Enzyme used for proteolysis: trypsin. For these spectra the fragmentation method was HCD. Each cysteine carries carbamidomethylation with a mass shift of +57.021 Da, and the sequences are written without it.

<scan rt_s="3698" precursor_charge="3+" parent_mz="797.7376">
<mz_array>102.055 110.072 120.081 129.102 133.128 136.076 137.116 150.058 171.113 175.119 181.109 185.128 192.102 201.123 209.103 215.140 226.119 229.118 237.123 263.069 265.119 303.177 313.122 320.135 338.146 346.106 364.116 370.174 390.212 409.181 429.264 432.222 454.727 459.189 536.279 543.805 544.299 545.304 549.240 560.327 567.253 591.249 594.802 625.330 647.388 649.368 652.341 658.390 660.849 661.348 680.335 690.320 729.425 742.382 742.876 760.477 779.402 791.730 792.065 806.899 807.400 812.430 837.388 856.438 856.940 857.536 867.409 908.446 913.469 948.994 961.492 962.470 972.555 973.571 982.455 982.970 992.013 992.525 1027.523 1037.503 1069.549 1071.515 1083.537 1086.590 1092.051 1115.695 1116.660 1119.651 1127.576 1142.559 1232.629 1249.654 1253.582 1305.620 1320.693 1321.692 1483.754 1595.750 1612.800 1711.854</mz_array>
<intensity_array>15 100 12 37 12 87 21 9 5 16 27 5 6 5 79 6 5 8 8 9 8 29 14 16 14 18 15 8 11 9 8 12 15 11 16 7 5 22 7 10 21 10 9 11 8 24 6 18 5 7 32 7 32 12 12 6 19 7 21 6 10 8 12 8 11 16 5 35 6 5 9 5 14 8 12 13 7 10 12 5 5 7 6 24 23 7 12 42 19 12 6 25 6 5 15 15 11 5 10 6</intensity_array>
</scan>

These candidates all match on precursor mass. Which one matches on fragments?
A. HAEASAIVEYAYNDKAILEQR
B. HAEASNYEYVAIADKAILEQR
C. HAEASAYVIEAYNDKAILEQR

Candidate A. Totals of matched b and y ions: 36 for A, 17 for B and 27 for C.

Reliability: 99%
Annotation: 175.12 -> y1; 303.18 -> y2; 432.22 -> y3; 545.30 -> y4; 658.39 -> y5; 729.43 -> y6; 429.26 -> y7++; 972.56 -> y8; 1086.59 -> y9; 543.81 -> y9++; 1249.65 -> y10; 625.33 -> y10++; 1320.69 -> y11; 660.85 -> y11++; 1483.75 -> y12; 742.38 -> y12++; 1612.80 -> y13; 806.90 -> y13++; 1711.85 -> y14; 856.44 -> y14++; 992.01 -> y17++; 1027.52 -> y18++; 1092.05 -> y19++; 1127.58 -> y20++; 209.10 -> b2; 338.15 -> b3; 409.18 -> b4; 567.25 -> b6; 680.34 -> b7; 779.40 -> b8; 908.45 -> b9; 454.73 -> b9++; 1071.52 -> b10; 1142.56 -> b11; 1305.62 -> b12; 867.41 -> b16++; 1232.63 -> y10-NH3; 652.34 -> y11-NH3++; 1083.54 -> y19-NH3++; 320.14 -> b3-H2O; 549.24 -> b6-H2O; 181.11 -> a2; 791.73 -> prec-H2O+++; 792.07 -> prec-NH3+++; 185.13 -> int AI; 201.12 -> int VE-CO; 229.12 -> int VE; 102.06 -> imm(E); 110.07 -> imm(H); 136.08 -> imm(Y); 661.35 -> y11++ isotope; 807.40 -> y13++ isotope; 856.94 -> y14++ isotope; 1321.69 -> y11 isotope